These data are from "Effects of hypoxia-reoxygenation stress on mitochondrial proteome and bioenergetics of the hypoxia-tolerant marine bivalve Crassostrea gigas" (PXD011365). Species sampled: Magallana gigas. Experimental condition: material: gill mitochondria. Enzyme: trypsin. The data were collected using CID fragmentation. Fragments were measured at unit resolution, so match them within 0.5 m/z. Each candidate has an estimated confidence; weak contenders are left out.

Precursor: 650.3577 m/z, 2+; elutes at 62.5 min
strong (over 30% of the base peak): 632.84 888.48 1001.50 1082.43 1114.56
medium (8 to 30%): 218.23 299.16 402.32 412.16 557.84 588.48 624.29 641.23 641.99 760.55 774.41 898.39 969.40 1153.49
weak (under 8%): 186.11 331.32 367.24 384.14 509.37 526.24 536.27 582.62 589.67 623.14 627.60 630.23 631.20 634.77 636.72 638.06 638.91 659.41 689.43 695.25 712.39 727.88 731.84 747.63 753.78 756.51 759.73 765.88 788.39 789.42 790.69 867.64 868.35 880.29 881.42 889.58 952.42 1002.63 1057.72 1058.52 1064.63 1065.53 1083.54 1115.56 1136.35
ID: GQLINDAWALAK
Est. probability: 0.99
Alternatives: none found
Elemental formula: C59H94N16O17; Theoretical neutral mass: 1298.6983 Da; Share of listed intensity explained: 70%; Bonds covered: 10 of 11; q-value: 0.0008; Residues the ladder does not order: G1-Q2
Peak labels: {"888.48": "y8", "1001.50": "y9", "1114.56": "y10", "1082.43": "b10", "299.16": "b3", "402.32": "y4", "774.41": "y7", "412.16": "b4", "1153.49": "b11", "557.84": "y10++", "898.39": "b8", "588.48": "y5", "624.29": "b6-NH3", "218.23": "y2", "969.40": "b9", "331.32": "y3", "1065.53": "b10-NH3", "881.42": "b8-NH3", "695.25": "b7-NH3", "889.58": "y8 isotope", "952.42": "b9-NH3", "186.11": "b2", "1002.63": "y9 isotope", "659.41": "y6", "1064.63": "b10-H2O", "880.29": "b8-H2O", "712.39": "b7", "589.67": "y5 isotope", "526.24": "b5", "1115.56": "y10 isotope", "623.14": "b6-H2O", "1083.54": "b10 isotope", "509.37": "b5-NH3", "756.51": "y7-H2O"}